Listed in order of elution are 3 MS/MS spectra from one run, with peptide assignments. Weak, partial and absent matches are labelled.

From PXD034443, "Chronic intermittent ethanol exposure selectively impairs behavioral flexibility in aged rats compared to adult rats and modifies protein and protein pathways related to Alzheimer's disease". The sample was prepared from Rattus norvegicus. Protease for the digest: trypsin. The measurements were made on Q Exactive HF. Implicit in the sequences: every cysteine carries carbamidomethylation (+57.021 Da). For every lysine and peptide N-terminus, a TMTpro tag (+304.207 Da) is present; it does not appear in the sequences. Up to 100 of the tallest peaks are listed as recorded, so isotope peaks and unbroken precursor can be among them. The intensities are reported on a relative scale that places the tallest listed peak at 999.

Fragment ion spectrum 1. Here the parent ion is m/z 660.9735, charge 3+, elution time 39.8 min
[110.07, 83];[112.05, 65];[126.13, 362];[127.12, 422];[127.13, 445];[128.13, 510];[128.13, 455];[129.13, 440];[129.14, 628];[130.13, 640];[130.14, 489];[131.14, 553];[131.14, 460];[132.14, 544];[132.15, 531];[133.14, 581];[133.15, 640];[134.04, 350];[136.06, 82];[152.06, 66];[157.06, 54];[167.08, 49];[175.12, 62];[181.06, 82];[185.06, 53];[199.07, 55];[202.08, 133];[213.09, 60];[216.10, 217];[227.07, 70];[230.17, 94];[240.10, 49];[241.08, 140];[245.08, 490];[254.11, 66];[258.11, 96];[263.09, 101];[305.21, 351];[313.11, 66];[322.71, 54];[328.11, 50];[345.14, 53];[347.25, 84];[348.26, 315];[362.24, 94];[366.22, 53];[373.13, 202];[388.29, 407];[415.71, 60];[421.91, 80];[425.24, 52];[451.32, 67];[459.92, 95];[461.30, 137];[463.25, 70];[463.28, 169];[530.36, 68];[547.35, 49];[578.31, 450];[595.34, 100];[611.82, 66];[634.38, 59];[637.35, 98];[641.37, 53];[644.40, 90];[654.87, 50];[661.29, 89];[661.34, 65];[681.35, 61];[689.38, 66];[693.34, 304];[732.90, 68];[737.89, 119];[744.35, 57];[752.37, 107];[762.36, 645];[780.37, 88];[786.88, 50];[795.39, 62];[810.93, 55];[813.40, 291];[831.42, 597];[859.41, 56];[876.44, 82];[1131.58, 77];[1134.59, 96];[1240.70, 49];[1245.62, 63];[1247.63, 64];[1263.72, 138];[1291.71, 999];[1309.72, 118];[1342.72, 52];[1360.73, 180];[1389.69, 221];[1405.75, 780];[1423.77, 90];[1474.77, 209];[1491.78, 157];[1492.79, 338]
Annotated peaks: 126.13 reporter ion, 127.12 reporter ion, 127.13 reporter ion, 128.13 reporter ion, 128.13 reporter ion, 129.13 reporter ion, 129.14 reporter ion, 130.13 reporter ion, 130.14 reporter ion, 131.14 reporter ion, 131.14 reporter ion, 132.14 reporter ion, 132.15 reporter ion, 133.14 reporter ion, 133.15 reporter ion, 245.08 y2-H2O, 263.09 y2, 305.21 cleaved tag, 345.14 internal-SQE, 362.24 b1, 373.13 y3-H2O, 463.28 b2, 578.31 b3, 634.38 internal-KNS, 644.40 internal-PKN, 693.34 b4, 752.37 b8 2+, 762.36 b5-H3PO4, 786.88 b9-H2O 2+, 810.93 b10-H3PO4 2+, 859.41 b6-H3PO4, 1291.71 b7-H3PO4, 1389.69 b7, 1405.75 b8-H3PO4, 1492.79 b9-H3PO4
Peptide call: GTDDS[+79.9663]PKNSQED - 0.98
Matched intensity: 66%; Neutral mass: 1979.899 Da

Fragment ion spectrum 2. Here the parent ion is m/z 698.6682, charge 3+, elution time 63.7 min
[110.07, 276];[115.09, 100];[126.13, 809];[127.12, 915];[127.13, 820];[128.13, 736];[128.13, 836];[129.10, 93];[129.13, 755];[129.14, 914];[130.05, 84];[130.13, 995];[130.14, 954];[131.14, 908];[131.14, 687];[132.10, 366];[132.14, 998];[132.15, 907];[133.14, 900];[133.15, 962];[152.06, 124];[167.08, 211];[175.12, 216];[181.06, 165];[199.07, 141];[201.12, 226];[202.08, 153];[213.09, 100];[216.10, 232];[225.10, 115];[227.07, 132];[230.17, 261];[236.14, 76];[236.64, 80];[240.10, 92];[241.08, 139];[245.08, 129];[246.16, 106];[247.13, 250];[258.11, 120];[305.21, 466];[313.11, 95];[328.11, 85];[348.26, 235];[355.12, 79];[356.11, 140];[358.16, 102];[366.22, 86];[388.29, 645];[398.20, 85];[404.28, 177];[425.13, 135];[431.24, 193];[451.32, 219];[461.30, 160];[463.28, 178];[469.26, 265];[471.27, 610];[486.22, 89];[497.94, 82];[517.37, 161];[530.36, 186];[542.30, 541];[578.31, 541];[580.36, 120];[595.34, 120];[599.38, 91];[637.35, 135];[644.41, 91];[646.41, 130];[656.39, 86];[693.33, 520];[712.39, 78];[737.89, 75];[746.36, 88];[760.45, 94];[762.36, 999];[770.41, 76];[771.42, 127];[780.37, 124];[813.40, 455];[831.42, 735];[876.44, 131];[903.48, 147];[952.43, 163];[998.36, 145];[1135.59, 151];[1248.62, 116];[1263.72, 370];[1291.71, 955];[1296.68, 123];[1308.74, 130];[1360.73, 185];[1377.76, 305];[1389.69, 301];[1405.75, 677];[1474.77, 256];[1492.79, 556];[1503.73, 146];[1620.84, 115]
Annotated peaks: 126.13 reporter ion, 127.12 reporter ion, 127.13 reporter ion, 128.13 reporter ion, 128.13 reporter ion, 129.13 reporter ion, 129.14 reporter ion, 130.13 reporter ion, 130.14 reporter ion, 131.14 reporter ion, 131.14 reporter ion, 132.14 reporter ion, 132.15 reporter ion, 133.14 reporter ion, 133.15 reporter ion, 247.13 y2, 305.21 cleaved tag, 358.16 y3-H2O, 463.28 b2, 486.22 y4-H2O, 578.31 b3, 644.41 internal-PKN, 693.33 b4, 762.36 b5-H3PO4, 1291.71 b7-H3PO4, 1389.69 b7, 1405.75 b8-H3PO4, 1492.79 b9-H3PO4, 1503.73 b8, 1620.84 b10-H3PO4
Peptide call: GTDDS[+79.9663]PKNSQEDL - 0.85 or GTDDSPKNS[+79.9663]QEDL - 0.10
These differ only in where the modification sits.
Matched intensity: 60%; Neutral mass: 2092.983 Da

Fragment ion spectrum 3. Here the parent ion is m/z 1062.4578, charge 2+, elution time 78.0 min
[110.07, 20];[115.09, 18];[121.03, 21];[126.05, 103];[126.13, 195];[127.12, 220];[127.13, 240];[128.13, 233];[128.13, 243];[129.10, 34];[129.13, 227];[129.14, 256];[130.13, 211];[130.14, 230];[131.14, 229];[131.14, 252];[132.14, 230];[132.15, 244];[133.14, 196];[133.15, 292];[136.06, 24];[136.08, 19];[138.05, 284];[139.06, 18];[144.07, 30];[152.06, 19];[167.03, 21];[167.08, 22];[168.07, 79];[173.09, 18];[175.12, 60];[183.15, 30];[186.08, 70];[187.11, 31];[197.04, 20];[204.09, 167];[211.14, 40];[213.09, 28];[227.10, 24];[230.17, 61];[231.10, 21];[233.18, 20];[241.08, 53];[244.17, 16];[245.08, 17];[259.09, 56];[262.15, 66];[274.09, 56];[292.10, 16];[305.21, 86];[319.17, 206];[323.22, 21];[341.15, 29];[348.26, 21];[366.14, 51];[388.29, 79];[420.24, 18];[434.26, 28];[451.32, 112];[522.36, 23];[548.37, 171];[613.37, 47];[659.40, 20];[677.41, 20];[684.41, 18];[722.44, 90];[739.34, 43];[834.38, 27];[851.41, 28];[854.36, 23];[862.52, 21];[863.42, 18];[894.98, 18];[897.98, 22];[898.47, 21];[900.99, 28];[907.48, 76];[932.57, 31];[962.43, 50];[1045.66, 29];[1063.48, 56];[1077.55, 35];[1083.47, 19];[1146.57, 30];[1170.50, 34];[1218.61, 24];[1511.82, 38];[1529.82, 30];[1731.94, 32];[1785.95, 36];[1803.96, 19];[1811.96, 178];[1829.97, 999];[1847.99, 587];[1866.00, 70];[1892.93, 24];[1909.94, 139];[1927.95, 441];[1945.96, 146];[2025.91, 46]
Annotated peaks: 126.13 reporter ion, 127.12 reporter ion, 127.13 reporter ion, 128.13 reporter ion, 128.13 reporter ion, 129.13 reporter ion, 129.14 reporter ion, 130.13 reporter ion, 130.14 reporter ion, 131.14 reporter ion, 131.14 reporter ion, 132.14 reporter ion, 132.15 reporter ion, 133.14 reporter ion, 133.15 reporter ion, 175.12 y1, 262.15 y2, 305.21 cleaved tag, 319.17 y3, 863.42 y9, 1077.55 y11, 1146.57 y12-H3PO4
Peptide call: S[+79.9663]RT[+79.9663]AS[+79.9663]LTSAASIDGSR - 0.80 or S[+79.9663]RT[+79.9663]ASLT[+79.9663]SAASIDGSR - 0.05
These differ only in where the modification sits.
Neutral mass: 2122.901 Da